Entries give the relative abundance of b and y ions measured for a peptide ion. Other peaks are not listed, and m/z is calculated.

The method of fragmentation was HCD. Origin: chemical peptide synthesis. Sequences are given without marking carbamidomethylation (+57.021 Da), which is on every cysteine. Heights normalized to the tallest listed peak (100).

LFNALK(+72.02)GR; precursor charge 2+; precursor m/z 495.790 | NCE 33
[175.1190,14] y1
[232.1404,8] y2
[261.1598,14] b2
[375.2027,8] b3
[432.2565,21] y3
[446.2398,2] b4
[545.3406,27] y4
[559.3239,1] b5
[616.3777,31] y5
[730.4206,100] y6
[877.4890,21] y7

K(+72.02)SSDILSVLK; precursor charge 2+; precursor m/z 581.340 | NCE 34
[147.1128,38] y1
[260.1969,39] y2
[288.1554,34] b2
[359.2653,16] y3
[375.1874,19] b3
[446.2973,48] y4
[490.2144,16] b4
[559.3813,24] y5
[603.2985,14] b5
[672.4655,19] y6
[716.3825,8] b6
[787.4924,17] y7
[803.4146,3] b7
[874.5244,90] y8
[961.5565,100] y9

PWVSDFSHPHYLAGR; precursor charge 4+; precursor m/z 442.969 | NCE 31
[175.1190,17] y1
[208.6344,1] y4(2+)
[232.1404,17] y2
[284.1393,79] b2
[290.1661,4] y5(2+)
[303.1775,100] y3
[317.5034,2] y8(3+)
[346.5140,4] y9(3+)
[358.6956,18] y6(2+)
[383.2078,20] b3
[395.5368,5] y10(3+)
[397.5174,5] b10(3+)
[407.2219,46] y7(2+)
[416.2616,58] y4
[433.8792,2] y11(3+)
[451.8719,2] b11(3+)
[462.8898,4] y12(3+)
[470.2398,8] b4
[475.7514,9] y8(2+)
[478.7167,7] b8(2+)
[489.5666,1] b12(3+)
[495.9126,2] y13(3+)
[513.2456,1] b13(3+)
[519.2674,16] y9(2+)
[527.2430,2] b9(2+)
[557.9391,1] y14(3+)
[579.3250,39] y5
[585.2667,25] b5
[592.8016,20] y10(2+)
[595.7725,30] b10(2+)
[650.3151,21] y11(2+)
[677.3042,4] b11(2+)
[693.8311,65] y12(2+)
[716.3839,15] y6
[732.3351,4] b6
[743.3653,15] y13(2+)
[813.4366,70] y7
[819.3672,3] b7
[950.4955,3] y8
[956.4261,5] b8
[1037.5276,2] y9
[1053.4789,1] b9
[1184.5959,1] y10
[1190.5377,1] b10
[1299.6229,1] y11
[1386.6549,1] y12

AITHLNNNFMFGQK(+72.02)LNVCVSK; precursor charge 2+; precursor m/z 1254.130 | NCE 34
[147.1128,13] y1
[234.1448,78] y2
[333.2133,34] y3
[423.2350,100] b4
[536.3191,72] b5
[650.3621,34] b6
[764.4050,26] b7
[844.9143,24] b14(2+)
[878.4479,36] b8
[1025.5164,50] b9
[1156.5568,50] b10
[1303.6252,39] b11
[1488.7052,36] b13

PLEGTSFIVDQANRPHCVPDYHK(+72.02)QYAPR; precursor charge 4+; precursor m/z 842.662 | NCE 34
[175.1190,9] y1
[211.1441,9] b2
[272.1717,3] y2
[340.1867,3] b3
[343.2088,1] y3
[397.2082,3] b4
[486.2565,3] y7(2+)
[506.2722,1] y4
[567.7881,3] y8(2+)
[585.2878,1] b6
[634.3307,4] y5
[673.8280,3] y10(2+)
[732.3563,1] b7
[834.4468,8] y6
[871.9070,100] y13(2+)
[971.5057,3] y7
[1134.5691,6] y8
[1249.5961,1] y9
[1346.6488,9] y10
[1445.7172,1] y11

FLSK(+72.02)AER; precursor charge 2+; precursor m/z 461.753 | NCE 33
[175.1190,13] y1
[261.1598,7] b2
[288.1610,4] y4(2+)
[304.1616,3] y2
[331.6770,3] y5(2+)
[375.1987,13] y3
[388.2191,1] y6(2+)
[575.3148,10] y4
[662.3468,100] y5
[775.4308,19] y6

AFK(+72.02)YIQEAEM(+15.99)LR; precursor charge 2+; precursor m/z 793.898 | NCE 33
[175.1190,22] y1
[219.1128,13] b2
[288.2030,7] y2
[419.2289,100] b3
[435.2384,7] y3
[503.2553,1] y8(2+)
[512.2609,1] b8(2+)
[564.2810,7] y4
[582.2922,12] b4
[635.3181,21] y5
[695.3763,2] b5
[764.3607,24] y6
[892.4193,51] y7
[1005.5034,50] y8
[1152.5571,2] b9
[1168.5667,55] y9
[1368.6827,9] y10

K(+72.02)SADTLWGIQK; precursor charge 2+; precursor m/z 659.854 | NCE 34
[147.1128,26] y1
[275.1714,36] y2
[288.1372,2] b5(2+)
[288.1554,46] b2
[359.1925,30] b3
[388.2554,19] y3
[445.2769,95] y4
[474.2195,18] b4
[575.2672,4] b5
[631.3562,68] y5
[688.3512,4] b6
[744.4403,24] y6
[845.4880,38] y7
[874.4305,4] b7
[931.4520,11] b8
[960.5149,40] y8
[1031.5520,100] y9
[1044.5360,6] b9
[1118.5841,98] y10